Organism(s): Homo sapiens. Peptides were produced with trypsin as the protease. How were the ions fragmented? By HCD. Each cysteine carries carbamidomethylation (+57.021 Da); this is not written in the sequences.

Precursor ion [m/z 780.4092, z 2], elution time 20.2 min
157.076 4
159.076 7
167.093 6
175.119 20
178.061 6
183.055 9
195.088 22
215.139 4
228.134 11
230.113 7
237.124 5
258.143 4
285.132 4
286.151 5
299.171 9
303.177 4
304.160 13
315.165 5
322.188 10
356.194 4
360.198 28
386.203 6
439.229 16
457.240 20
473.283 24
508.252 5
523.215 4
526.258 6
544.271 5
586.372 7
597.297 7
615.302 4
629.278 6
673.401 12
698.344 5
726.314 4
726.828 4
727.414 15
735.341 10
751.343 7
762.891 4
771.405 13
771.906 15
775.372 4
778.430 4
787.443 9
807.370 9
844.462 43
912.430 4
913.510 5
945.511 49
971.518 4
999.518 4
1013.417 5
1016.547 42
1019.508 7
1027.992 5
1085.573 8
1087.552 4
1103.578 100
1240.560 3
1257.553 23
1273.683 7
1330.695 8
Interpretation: TGAGK(ac)SATGNSILGQR
Probability correct: 95%
Other possibilities: (ac)-TGAGKSATGNSILGQR (5%)
Positional isomers that this scan does not fully resolve.
Modifications: acetylation on K5
Formula: C63H110N22O24
Monoisotopic mass: 1558.8063 Da
Precursor mass error: -1.6 ppm
Share of listed intensity explained: 70%
Bonds covered: 14 of 15
From protein: GTPase IMAP family member 1 (GIMAP1, Q8WWP7)
Location: 36-51
Protein's organism: Homo sapiens
Precursor neutral mass: 1558.804 Da
Order taken from the database: T1-G2
Ion assignments for the first candidate: 159.076 b2, 175.119 y1, 228.134 internal GK(ac), 230.113 b3, 258.143 internal K(ac)S, 286.151 y2-17, 299.171 internal AGK(ac), 303.177 y2, 315.165 internal GK(ac)S, 356.194 internal GAGK(ac), 360.198 y3, 386.203 internal AGK(ac)S, 439.229 b5-18, 457.240 b5, 473.283 y4, 526.258 b6-18, 544.271 b6, 586.372 y5, 597.297 b7-18, 615.302 b7, 673.401 y6, 698.344 b8-18, 771.405 parent-18^2+, 771.906 parent-18^2+ iso1, 787.443 y7, 844.462 y8, 945.511 y9, 999.518 y10-17, 1016.547 y10, 1085.573 y11-18, 1103.578 y11, 1273.683 y12, 1330.695 y13